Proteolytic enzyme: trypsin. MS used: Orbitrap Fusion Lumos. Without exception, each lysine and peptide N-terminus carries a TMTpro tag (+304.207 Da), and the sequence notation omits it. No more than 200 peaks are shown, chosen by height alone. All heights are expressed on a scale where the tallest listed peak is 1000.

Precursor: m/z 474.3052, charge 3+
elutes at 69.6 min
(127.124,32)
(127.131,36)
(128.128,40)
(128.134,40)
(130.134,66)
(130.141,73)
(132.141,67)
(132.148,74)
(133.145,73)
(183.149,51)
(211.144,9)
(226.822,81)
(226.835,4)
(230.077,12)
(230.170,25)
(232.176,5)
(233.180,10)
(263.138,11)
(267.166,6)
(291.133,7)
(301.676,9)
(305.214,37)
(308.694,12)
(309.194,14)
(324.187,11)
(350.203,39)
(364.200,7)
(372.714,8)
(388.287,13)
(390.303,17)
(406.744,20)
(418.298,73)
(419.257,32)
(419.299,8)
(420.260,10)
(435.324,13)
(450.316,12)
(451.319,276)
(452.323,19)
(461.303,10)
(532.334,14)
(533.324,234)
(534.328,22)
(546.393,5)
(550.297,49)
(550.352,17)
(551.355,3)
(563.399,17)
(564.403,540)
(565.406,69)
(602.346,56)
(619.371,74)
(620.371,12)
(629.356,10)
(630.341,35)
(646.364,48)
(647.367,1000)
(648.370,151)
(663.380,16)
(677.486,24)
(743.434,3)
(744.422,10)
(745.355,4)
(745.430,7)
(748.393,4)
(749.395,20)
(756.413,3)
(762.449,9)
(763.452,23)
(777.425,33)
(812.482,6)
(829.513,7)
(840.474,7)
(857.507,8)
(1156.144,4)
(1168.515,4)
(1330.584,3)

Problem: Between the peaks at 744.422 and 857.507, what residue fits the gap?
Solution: The gap amounts to 113.085; the matching residue is leucine or isoleucine (L/I) at residue mass 113.084.

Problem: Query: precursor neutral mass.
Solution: In daltons, 1419.894, from (m/z − 1.00728) × 3.

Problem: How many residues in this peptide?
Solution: 7 residues in total.

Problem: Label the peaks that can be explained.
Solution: reporter at 127.124, reporter at 127.131, reporter at 128.128, reporter at 128.134, reporter at 130.134, reporter at 130.141, reporter at 132.141, reporter at 132.148, reporter at 133.145, internal PI-CO at 183.149, internal PI at 211.144, internal DN at 230.077, intact tag at 305.214, a1+ at 390.303, b1+ at 418.298, b1+ M+1 at 419.299, y1+ at 451.319, y1+ M+1 at 452.323, b2+ at 533.324, b2+ M+1 at 534.328, y2-H2O+ at 546.393, y2+ at 564.403, y2+ M+1 at 565.406, a3+ at 619.371, a3+ M+1 at 620.371, b3-H2O+ at 629.356, b3-NH3+ at 630.341, b3+ at 647.367, b3+ M+1 at 648.370, y3+ at 677.486, b4+ at 744.422, b4+ M+1 at 745.430, a5+ at 829.513, b5-NH3+ at 840.474, b5+ at 857.507

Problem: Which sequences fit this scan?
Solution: LDNPILK 98%